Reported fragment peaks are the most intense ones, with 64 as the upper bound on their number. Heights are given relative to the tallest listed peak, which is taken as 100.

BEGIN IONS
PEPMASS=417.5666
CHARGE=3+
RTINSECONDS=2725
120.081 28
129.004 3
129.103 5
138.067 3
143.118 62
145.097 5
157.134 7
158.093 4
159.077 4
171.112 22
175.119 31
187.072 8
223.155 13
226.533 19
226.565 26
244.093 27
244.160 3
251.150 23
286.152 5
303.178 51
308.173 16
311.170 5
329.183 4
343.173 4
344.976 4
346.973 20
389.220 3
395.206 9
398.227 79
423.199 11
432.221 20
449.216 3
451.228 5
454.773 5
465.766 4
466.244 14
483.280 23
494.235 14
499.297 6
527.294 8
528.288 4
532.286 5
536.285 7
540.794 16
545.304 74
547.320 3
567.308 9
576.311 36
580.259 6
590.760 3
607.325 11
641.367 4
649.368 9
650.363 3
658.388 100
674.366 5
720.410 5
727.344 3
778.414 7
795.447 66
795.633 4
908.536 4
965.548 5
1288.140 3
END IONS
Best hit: VADGLHLLEQR 99%
Modifications: none
Calculated monoisotopic mass: 1249.6779 Da
Precursor error: +0.1 ppm
Matched intensity: 74%
Bonds covered: 10 of 10
Source protein: NAD-binding protein (FOMPIDRAFT_159638, S8FUZ9)
Observed mass: 1249.678 Da
Order not shown by the fragments: none
Matched peaks:
143.118: a2
158.093: y1-17
159.077: internal AD-28
171.112: b2
175.119: y1
187.072: internal AD
223.155: internal LH-28
244.093: internal ADG
251.150: internal LH
286.152: y2-17
303.178: y2
308.173: internal GLH
389.220: y6-18^2+
398.227: y6^2+
423.199: internal DGLH
432.221: y3
454.773: y7^2+
483.280: y8^2+
527.294: y4-18
540.794: y9^2+
545.304: y4
567.308: y10-18^2+
576.311: y10^2+
641.367: y5-17
658.388: y5
778.414: y6-17
795.447: y6
908.536: y7
965.548: y8
Probable co-eluting peptide: ARDLAFEFER [z=3] - b3 343.173, y3 451.228, b6 674.366, y5 727.344

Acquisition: Sample organism: Fomitopsis pinicola. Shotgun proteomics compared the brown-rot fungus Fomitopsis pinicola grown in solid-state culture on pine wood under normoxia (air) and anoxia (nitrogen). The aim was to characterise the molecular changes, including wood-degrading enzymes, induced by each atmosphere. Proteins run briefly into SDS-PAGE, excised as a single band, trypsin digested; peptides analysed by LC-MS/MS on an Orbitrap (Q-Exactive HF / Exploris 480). The enzyme used for digestion was trypsin. Which instrument? Orbitrap Exploris 480.